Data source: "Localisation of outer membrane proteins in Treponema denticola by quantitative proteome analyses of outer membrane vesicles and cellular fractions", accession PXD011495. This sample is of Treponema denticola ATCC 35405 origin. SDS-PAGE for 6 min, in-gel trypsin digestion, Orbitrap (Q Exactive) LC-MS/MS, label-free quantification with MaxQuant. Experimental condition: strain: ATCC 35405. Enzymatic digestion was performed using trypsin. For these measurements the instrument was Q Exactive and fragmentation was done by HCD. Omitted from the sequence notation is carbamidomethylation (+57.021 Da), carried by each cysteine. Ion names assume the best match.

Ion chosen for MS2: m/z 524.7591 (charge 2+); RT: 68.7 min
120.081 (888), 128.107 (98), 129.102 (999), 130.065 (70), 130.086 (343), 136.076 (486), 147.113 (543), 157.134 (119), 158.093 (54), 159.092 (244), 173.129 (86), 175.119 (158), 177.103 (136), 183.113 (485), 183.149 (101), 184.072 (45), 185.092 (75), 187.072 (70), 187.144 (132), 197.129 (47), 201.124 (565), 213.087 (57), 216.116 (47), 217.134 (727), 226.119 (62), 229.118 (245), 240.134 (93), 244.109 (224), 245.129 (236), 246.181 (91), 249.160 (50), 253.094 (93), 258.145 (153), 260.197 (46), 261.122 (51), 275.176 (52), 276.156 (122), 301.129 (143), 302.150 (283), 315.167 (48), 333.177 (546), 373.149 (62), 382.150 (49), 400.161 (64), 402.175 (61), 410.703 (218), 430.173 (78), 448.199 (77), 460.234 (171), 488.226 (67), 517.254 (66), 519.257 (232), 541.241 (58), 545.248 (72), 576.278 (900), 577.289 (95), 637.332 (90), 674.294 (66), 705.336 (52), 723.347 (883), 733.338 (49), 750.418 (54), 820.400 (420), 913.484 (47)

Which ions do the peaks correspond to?
147.113 -> y1, 276.156 -> y2, 333.177 -> y3, 519.257 -> y4, 576.278 -> y5, 723.347 -> y6, 820.400 -> y7, 410.703 -> y7^2+, 229.118 -> b2, 129.102 -> y1-H2O, 130.086 -> y1-NH3, 258.145 -> y2-H2O, 315.167 -> y3-H2O, 705.336 -> y6-H2O, 201.124 -> a2, 185.092 -> int DP-CO, 187.072 -> int GE, 213.087 -> int DP, 217.134 -> int PF-CO, 244.109 -> int GW, 245.129 -> int PF, 301.129 -> int GWG, 302.150 -> int PFG, 373.149 -> int WGE, 430.173 -> int GWGE, 448.199 -> int FGWG, 488.226 -> int PFGW, 545.248 -> int PFGWG, 674.294 -> int PFGWGE, 120.081 -> Imm-F, 159.092 -> Imm-W

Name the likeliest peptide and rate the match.
LDPFGWGEK
Probability correct: 99%

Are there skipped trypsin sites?
No site was missed.

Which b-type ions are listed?
b2.